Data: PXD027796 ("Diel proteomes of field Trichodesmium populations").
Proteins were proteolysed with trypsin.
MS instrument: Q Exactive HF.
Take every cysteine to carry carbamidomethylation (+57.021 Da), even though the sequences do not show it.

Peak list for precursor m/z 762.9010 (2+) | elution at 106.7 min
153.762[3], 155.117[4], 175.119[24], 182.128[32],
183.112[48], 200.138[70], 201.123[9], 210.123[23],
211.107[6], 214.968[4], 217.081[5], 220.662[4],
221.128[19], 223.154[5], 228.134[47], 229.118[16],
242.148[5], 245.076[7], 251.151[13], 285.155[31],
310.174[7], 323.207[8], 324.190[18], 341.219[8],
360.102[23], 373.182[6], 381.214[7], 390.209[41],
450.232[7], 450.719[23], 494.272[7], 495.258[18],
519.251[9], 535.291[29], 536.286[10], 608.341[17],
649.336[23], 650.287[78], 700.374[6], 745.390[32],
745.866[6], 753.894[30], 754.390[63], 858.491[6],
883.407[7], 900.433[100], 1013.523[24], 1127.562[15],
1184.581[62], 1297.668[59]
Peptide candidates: unassigned
Observed mass: 1523.787 Da